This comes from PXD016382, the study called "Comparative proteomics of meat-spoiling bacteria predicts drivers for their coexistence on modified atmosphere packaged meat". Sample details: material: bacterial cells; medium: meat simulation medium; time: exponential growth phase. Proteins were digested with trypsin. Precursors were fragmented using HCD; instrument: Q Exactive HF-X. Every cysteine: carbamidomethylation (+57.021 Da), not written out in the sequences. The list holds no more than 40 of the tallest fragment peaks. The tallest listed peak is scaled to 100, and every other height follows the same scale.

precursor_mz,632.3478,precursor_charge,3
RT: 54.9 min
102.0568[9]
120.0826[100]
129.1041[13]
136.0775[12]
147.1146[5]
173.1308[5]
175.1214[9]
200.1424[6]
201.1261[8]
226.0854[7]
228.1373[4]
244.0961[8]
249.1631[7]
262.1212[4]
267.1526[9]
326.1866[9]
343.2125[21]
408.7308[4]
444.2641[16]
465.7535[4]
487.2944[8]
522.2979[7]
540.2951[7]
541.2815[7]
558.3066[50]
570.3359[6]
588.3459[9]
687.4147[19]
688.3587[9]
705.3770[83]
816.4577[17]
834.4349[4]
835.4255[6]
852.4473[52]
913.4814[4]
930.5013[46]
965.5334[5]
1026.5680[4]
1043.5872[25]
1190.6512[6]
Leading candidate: KGTSITVENLFFNTPAR (confidence 0.99)
PTMs: none; Elemental formula: C85H135N23O26; Calculated mass: 1893.9949 Da; Intensity explained: 91%; Backbone bonds with an ion: 11 of 16; Source protein: DNA mismatch repair protein MutL (mutL, A0AAW9K099); Species: Carnobacterium maltaromaticum; Order taken from the database: K1-I5, P15-A16
Assigned peaks: {"y1+": 175.12, "y3+": 343.21, "y4+": 444.26, "y5+": 558.31, "y6+": 705.38, "y7+": 852.45, "y8+": 965.53, "y9++": 540.30, "b5+": 487.29, "b6+": 588.35, "b7+": 687.41, "b8+": 816.46, "b8++": 408.73, "b9+": 930.50, "b9++": 465.75, "b10+": 1043.59, "b10++": 522.30, "b11+": 1190.65, "y3-NH3+": 326.19, "y5-NH3+": 541.28, "y7-H2O+": 834.43, "y7-NH3+": 835.43, "b6-H2O+": 570.34, "b9-NH3+": 913.48, "b10-NH3+": 1026.57, "internal SI-CO": 173.13, "internal NL-CO": 200.14, "internal SI": 201.13, "internal EN-H2O": 226.09, "internal NL": 228.14, "internal EN": 244.10, "internal FN": 262.12, "E immonium": 102.06, "F immonium": 120.08}